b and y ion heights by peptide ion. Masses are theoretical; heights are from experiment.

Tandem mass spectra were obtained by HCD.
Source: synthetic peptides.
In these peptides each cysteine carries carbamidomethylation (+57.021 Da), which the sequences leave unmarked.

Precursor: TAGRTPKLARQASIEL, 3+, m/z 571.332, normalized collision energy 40
132.1019 Th, 799 "y1" | 173.0921 Th, 155 "b2" | 230.1135 Th, 32 "b3" | 244.1348 Th, 84 "b5^2" | 261.1445 Th, 36 "y2" | 386.2146 Th, 200 "b4" | 413.2507 Th, 62 "b8^2" | 487.2623 Th, 92 "b5" |
526.8198 Th, 212 "b10^2" | 590.8491 Th, 118 "b11^2" | 613.3668 Th, 46 "y11^2" | 626.3677 Th, 196 "b12^2" | 669.8837 Th, 999 "b13^2" | 726.4257 Th, 279 "b14^2" | 770.4519 Th, 63 "y14^2" | 790.9470 Th, 376 "b15^2" |
1000.5786 Th, 37 "y9"

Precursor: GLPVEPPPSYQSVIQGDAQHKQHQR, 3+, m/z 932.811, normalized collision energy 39
171.1128 Th, 93 "b2" | 175.1190 Th, 729 "y1" | 268.1656 Th, 473 "b3" | 303.1775 Th, 408 "y2" | 440.2365 Th, 511 "y3" | 568.2950 Th, 705 "y4" | 696.3900 Th, 571 "y5" | 723.3715 Th, 169 "y12^2" |
816.4217 Th, 215 "y14^2" | 833.4489 Th, 514 "y6" | 1032.5446 Th, 999 "y8" | 1054.0250 Th, 199 "y18^2" | 1102.5514 Th, 282 "y19^2" | 1147.5715 Th, 365 "y9" | 1204.5930 Th, 673 "y10" | 1332.6516 Th, 586 "y11" |
1445.7356 Th, 390 "y12" | 1544.8041 Th, 224 "y13"

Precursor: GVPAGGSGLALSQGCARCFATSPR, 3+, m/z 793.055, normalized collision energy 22
157.0972 Th, 155 "b2" | 254.1499 Th, 108 "b3" | 325.1870 Th, 172 "b4" | 382.2085 Th, 114 "b5" | 526.2620 Th, 75 "b7" | 641.7926 Th, 60 "y11^2" | 705.8219 Th, 99 "y12^2" | 749.3379 Th, 232 "y13^2" |
805.8799 Th, 208 "y14^2" | 841.3985 Th, 267 "y15^2" | 897.9406 Th, 172 "y16^2" | 926.4512 Th, 377 "y17^2" | 969.9673 Th, 212 "y18^2" | 998.4780 Th, 249 "y19^2" | 1026.9888 Th, 999 "y20^2" | 1062.5073 Th, 343 "y21^2" |
1111.0337 Th, 947 "y22^2"

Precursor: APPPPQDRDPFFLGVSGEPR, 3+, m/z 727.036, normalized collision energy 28
169.0972 Th, 210 "b2" | 175.1190 Th, 37 "y1" | 266.1499 Th, 54 "b3" | 272.1717 Th, 122 "y2" | 363.2027 Th, 13 "b4" | 458.2358 Th, 15 "y4" | 545.2678 Th, 50 "y5" | 644.3362 Th, 17 "y6" |
683.3329 Th, 17 "b12^2" | 701.3577 Th, 83 "y7" | 738.8834 Th, 35 "y13^2" | 739.8750 Th, 42 "b13^2" | 814.4418 Th, 38 "y8" | 908.9525 Th, 109 "y16^2" | 957.4789 Th, 321 "y17^2" | 961.5101 Th, 36 "y9" |
1006.0052 Th, 999 "y18^2" | 1054.5316 Th, 18 "y19^2" | 1205.6313 Th, 45 "y11"

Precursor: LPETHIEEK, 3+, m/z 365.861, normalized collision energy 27
147.1128 Th, 69 "y1" | 203.1026 Th, 3 "y3^2" | 211.1441 Th, 13 "b2" | 259.6447 Th, 12 "y4^2" | 276.1554 Th, 87 "y2" | 289.6503 Th, 8 "b5^2" | 378.6980 Th, 46 "y6^2" | 405.1980 Th, 47 "y3" |
410.7136 Th, 7 "b7^2" | 441.2344 Th, 5 "b4" | 443.2193 Th, 61 "y7^2" | 491.7456 Th, 999 "y8^2" | 518.2820 Th, 65 "y4" | 578.2933 Th, 39 "b5" | 655.3409 Th, 52 "y5" | 756.3887 Th, 154 "y6" |
885.4312 Th, 90 "y7"

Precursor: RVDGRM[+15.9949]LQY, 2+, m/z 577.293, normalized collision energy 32
182.0812 Th, 441 "y1" | 256.1768 Th, 279 "b2" | 292.6668 Th, 53 "b5^2" | 310.1397 Th, 23 "y2" | 366.1845 Th, 36 "b6^2" | 371.2037 Th, 999 "b3" | 422.7265 Th, 21 "b7^2" | 423.2238 Th, 13 "y3" |
486.7558 Th, 77 "b8^2" | 783.3818 Th, 349 "y6" | 898.4088 Th, 129 "y7" | 997.4772 Th, 22 "y8"

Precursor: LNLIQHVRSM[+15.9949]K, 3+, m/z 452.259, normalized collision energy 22
147.1128 Th, 6 "y1" | 228.1343 Th, 331 "b2" | 269.1443 Th, 3 "y4^2" | 318.6785 Th, 9 "y5^2" | 341.2183 Th, 76 "b3" | 381.1802 Th, 3 "y3" | 387.2080 Th, 38 "y6^2" | 451.2373 Th, 227 "y7^2" |
454.3024 Th, 9 "b4" | 487.7983 Th, 2 "b8^2" | 507.7793 Th, 437 "y8^2" | 531.3143 Th, 2 "b9^2" | 537.2814 Th, 12 "y4" | 564.3214 Th, 999 "y9^2" | 582.3610 Th, 10 "b5" | 604.8320 Th, 16 "b10^2" |
621.3428 Th, 647 "y10^2" | 636.3497 Th, 11 "y5" | 719.4199 Th, 2 "b6" | 773.4087 Th, 17 "y6" | 901.4672 Th, 9 "y7"

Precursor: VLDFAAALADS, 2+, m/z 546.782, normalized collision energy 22
106.0499 Th, 448 "y1" | 213.1598 Th, 414 "b2" | 221.0768 Th, 999 "y2" | 292.1139 Th, 319 "y3" | 328.1867 Th, 202 "b3" | 405.1980 Th, 397 "y4" | 475.2551 Th, 82 "b4" | 476.2351 Th, 360 "y5" |
617.3293 Th, 346 "b6" | 688.3665 Th, 814 "b7" | 765.3777 Th, 45 "y8" | 801.4505 Th, 492 "b8" | 872.4876 Th, 281 "b9" | 880.4047 Th, 120 "y9" | 987.5146 Th, 170 "b10"

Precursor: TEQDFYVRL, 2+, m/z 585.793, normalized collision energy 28
132.1019 Th, 12 "y1" | 231.0975 Th, 546 "b2" | 275.6710 Th, 6 "y4^2" | 288.2030 Th, 268 "y2" | 349.2052 Th, 29 "y5^2" | 359.1561 Th, 89 "b3" | 387.2714 Th, 242 "y3" | 470.7480 Th, 138 "y7^2" |
474.1831 Th, 91 "b4" | 520.2458 Th, 29 "b8^2" | 535.2693 Th, 16 "y8^2" | 550.3348 Th, 431 "y4" | 621.2515 Th, 23 "b5" | 697.4032 Th, 411 "y5" | 784.3148 Th, 14 "b6" | 812.4301 Th, 646 "y6" |
883.3832 Th, 4 "b7" | 940.4887 Th, 999 "y7" | 1039.4844 Th, 6 "b8" | 1069.5312 Th, 37 "y8"

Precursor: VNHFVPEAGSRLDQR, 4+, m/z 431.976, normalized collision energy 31
175.1190 Th, 95 "y1" | 249.6266 Th, 14 "b4^2" | 303.1775 Th, 999 "y2" | 344.1985 Th, 29 "y5^2" | 347.6872 Th, 21 "b6^2" | 351.1775 Th, 362 "b3" | 376.8634 Th, 471 "y10^3" | 387.7145 Th, 25 "y6^2" |
412.2085 Th, 11 "b7^2" | 416.2252 Th, 210 "y7^2" | 451.7438 Th, 734 "y8^2" | 498.2459 Th, 370 "b4" | 516.2651 Th, 534 "y9^2" | 531.2885 Th, 36 "y4" | 542.6096 Th, 13 "y14^3" | 564.7914 Th, 683 "y10^2" |
597.3143 Th, 249 "b5" | 614.3256 Th, 18 "y11^2" | 687.8599 Th, 22 "y12^2" | 823.4097 Th, 7 "b7"

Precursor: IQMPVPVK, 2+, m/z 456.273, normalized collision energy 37
147.1128 Th, 278 "y1" | 242.1499 Th, 289 "b2" | 246.1812 Th, 83 "y2" | 270.1812 Th, 30 "y5^2" | 343.2340 Th, 999 "y3" | 373.1904 Th, 12 "b3" | 442.3024 Th, 52 "y4" | 539.3552 Th, 155 "y5" |
670.3956 Th, 107 "y6" | 798.4542 Th, 23 "y7"